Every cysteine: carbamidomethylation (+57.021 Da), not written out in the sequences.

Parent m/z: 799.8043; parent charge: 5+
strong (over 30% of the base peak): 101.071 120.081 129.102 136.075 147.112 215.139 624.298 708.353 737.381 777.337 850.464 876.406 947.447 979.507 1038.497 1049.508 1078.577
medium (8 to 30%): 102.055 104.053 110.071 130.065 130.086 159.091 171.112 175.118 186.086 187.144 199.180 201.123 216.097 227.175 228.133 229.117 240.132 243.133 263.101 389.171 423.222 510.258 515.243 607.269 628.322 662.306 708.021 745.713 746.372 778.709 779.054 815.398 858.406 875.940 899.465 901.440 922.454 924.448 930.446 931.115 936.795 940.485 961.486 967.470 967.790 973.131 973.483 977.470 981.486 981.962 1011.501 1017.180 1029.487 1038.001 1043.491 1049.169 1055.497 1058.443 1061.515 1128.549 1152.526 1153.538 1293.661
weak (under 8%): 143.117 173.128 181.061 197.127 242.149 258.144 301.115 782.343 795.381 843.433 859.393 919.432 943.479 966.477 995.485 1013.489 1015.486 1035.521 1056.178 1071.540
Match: KQEEFDVANN(+0.98)GSSQANKLIKEELQSQVELLNSFEK
Confidence in the match: 65%
Alternative assignments: KQEEFDVANNGSSQAN(+0.98)KLIKEELQSQVELLNSFEK, 10%; KQEEFDVANNGSSQ(+0.98)ANKLIKEELQSQVELLNSFEK, 10%; KQEEFDVAN(+0.98)NGSSQANKLIKEELQSQVELLNSFEK, 5%
Source protein: Tripeptidyl-peptidase 2 (TPP2, P29144); Protein positions: 152-186; Organism: Homo sapiens
Peak labels for the leading candidate: 101.071 (imm. Q); 102.055 (imm. E); 120.081 (b2-18^2); 129.102 (y1-18); 130.086 (y1-17); 143.117 (int VA-28); 147.112 (y1); 171.112 (int VA); 186.086 (int AN); 199.180 (int LI-28); 201.123 (int VE-28); 215.139 (int EL-28); 216.097 (int SQ); 227.175 (int LI); 228.133 (int QV); 229.117 (int VE); 240.132 (b2-17); 242.149 (int LQ); 243.133 (int EL); 258.144 (y2-18); 263.101 (int FD); 301.115 (int ANN(+0.98)); 389.171 (b6^2); 423.222 (y3); 510.258 (y4); 515.243 (b4); 607.269 (y5-17); 624.298 (y5); 662.306 (b5); 737.381 (y6); 777.337 (b6); 850.464 (y7); 858.406 (b7-18); 859.393 (b7-17); 876.406 (b7); 901.440 (b24^3); 930.446 (b25^3); 940.485 (y25^3); 947.447 (b8); 961.486 (y8-18); 973.131 (b26^3); 979.507 (y8); 1029.487 (b19-17^2); 1038.001 (b19^2); 1038.497 (b19^2 13C); 1043.491 (b9-18); 1049.169 (b28^3); 1049.508 (b28^3 13C); 1078.577 (y9); 1293.661 (y11)

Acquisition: Species: Homo sapiens. Protease for the digest: trypsin. The method of fragmentation was HCD.